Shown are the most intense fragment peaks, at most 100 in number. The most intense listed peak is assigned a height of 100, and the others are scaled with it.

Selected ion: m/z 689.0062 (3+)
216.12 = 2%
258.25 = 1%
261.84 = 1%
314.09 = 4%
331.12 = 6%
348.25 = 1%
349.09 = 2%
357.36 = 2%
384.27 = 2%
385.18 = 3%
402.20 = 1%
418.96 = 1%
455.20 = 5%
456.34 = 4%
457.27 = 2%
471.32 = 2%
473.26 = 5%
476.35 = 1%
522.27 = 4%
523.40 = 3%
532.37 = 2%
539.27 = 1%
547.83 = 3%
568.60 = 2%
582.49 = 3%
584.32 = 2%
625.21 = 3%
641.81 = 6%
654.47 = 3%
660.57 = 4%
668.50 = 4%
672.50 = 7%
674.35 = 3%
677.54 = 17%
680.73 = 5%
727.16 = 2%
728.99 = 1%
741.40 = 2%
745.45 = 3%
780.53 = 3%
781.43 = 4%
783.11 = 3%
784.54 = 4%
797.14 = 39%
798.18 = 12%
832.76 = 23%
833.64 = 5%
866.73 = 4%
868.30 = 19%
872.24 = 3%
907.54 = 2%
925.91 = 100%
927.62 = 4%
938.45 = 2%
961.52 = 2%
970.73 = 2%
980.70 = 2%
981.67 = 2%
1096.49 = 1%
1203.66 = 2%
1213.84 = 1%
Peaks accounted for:
y4	522.27
y6 +EE	780.53
y13^2	797.14
y14^2 +A	832.76
y15^2 +A	868.30
y16^2 +D	925.91
b2 +SQ	216.12
b3 +D	331.12
b5 +AA	473.26
b8 +PTL	784.54
b3-NH3	314.09
b4-NH3	385.18
b5-H2O	455.20
Peptide: SQDAAPTLWDSLEEPHIR [99%]
Modified residues: none | Theoretical neutral mass: 2063.9912 Da | Precursor mass error: +2.7 ppm | Intensity explained: 60% | Backbone bonds with an ion: 7 of 17 | Organism: Mus musculus | Measured neutral mass: 2063.997 Da

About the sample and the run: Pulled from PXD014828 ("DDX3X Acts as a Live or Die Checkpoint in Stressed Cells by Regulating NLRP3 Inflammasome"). This sample is of Mus musculus origin. Recorded for this sample: material: bone marrow-derived macrophages; extract: antibody immunoprecipitate, in-gel trypsin/LysC digest. Digestion protease: trypsin. The experiment used Q Exactive as its mass spectrometer. Fragment tolerance: 0.5 m/z.